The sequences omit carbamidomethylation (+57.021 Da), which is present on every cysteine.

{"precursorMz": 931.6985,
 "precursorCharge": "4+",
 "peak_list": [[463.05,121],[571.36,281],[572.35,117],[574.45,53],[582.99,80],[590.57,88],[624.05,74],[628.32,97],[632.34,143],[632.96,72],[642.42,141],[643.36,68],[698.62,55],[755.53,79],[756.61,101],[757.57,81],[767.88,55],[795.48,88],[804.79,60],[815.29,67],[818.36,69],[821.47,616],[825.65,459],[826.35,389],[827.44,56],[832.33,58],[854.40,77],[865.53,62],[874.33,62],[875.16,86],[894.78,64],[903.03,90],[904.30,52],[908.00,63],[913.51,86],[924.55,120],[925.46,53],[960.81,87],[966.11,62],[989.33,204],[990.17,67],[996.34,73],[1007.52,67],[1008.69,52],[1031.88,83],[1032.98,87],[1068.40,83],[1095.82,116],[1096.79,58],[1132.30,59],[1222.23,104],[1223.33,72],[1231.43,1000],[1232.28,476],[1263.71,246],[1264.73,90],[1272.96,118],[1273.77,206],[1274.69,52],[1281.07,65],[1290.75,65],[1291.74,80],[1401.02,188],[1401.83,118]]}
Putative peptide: EHAGNDPTTQLVPTGASAGWAKPEEPSAPAQPQEVR 90%
Modified residues: none | Explained intensity: 50% | Protein match: BAT2 N-terminal domain-containing protein (CHLRE_01g013600v5, A0A2K3E5P4) | Organism: Chlamydomonas reinhardtii | Order not fixed by the main ion series: E1-L11, P13-T14, G15-A16, S17-A18, W20-A21, P23-E25, P26-A28, P29-A30, P32-R36
What each peak is: 628.32: y5, 756.61: y6, 924.55: y8, 463.05: y8++, 590.57: y11++, 989.33: y18++, 1068.40: y20++, 1132.30: y22++, 1231.43: y24++, 821.47: y24+++, 582.99: b11++, 1263.71: b12, 632.34: b12++, 795.48: b16++, 903.03: b19++, 1031.88: b21++, 1095.82: b22++, 1401.02: b28++, 1032.98: b31+++, 1290.75: y12-H2O, 1291.74: y12-NH3, 1222.23: y24-H2O++, 865.53: b18-H2O++, 960.81: y17++ or b29-H2O+++, 925.46: y8 iso1, 1264.73: b12 iso1

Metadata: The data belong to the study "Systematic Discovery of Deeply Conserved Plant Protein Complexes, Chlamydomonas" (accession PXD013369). This one is from Chlamydomonas reinhardtii. The sample: run type: fraction series; strain: UTEX 2337 (cell wall-less); material: whole cells; extract: nuclear extract (CelLytic PN kit); method: size exclusion fractionation (BioSep-SEC-s4000), Orbitrap Fusion; fraction: 34. The digest was prepared with trypsin. Fragment tolerance: 0.5 m/z.